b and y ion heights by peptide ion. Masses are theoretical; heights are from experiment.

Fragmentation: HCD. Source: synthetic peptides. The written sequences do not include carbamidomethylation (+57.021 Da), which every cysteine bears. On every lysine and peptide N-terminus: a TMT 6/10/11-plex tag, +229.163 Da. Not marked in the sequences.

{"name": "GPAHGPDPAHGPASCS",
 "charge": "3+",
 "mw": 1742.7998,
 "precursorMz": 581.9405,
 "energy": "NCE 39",
 "peaks": [[106.050,5,"y1"],[266.081,20,"y2"],[287.192,8,"b1"],[296.674,41,"b4²⁺"],[325.185,31,"b5²⁺"],[353.113,5,"y3"],[373.711,2,"b6²⁺"],[384.244,3,"b2"],[431.224,83,"b7²⁺"],[455.282,100,"b3"],[479.751,9,"b8²⁺"],[515.269,38,"b9²⁺"],[521.202,8,"y5"],[578.224,7,"y6"],[583.799,17,"b10²⁺"],[592.340,28,"b4"],[612.310,28,"b11²⁺"],[649.362,13,"b5"],[660.836,2,"b12²⁺"],[696.354,5,"b13²⁺"],[715.283,10,"y7"],[861.442,21,"b7"],[883.373,15,"y9"],[1029.531,5,"b9"],[1152.474,4,"y12"]]}

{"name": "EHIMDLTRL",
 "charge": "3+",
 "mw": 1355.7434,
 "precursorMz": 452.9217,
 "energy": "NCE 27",
 "peaks": [[248.639,19,"b2²⁺"],[305.182,20,"b3²⁺"],[359.213,7,"b1"],[370.702,4,"b4²⁺"],[374.705,2,"y6²⁺"],[389.251,7,"y3"],[428.215,14,"b5²⁺"],[431.247,2,"y7²⁺"],[496.272,100,"b2"],[502.335,16,"y4"],[609.356,13,"b3"],[617.362,46,"y5"],[748.402,55,"y6"],[861.486,3,"y7"]]}

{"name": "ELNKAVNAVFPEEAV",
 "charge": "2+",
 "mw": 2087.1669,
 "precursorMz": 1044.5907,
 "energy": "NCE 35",
 "peaks": [[118.086,3,"y1"],[189.123,2,"y2"],[318.166,2,"y3"],[359.213,6,"b1"],[472.297,7,"b2"],[544.261,17,"y5"],[586.340,2,"b3"],[614.377,51,"b7²⁺"],[649.895,100,"b8²⁺"],[691.330,6,"y6"],[699.429,82,"b9²⁺"],[772.964,35,"b10²⁺"],[886.011,3,"b12²⁺"],[943.598,6,"b4"],[950.533,3,"b13²⁺"],[1014.635,8,"b5"],[1113.703,7,"b6"],[1227.746,11,"b7"],[1298.783,15,"b8"],[1397.852,13,"b9"],[1544.920,6,"b10"]]}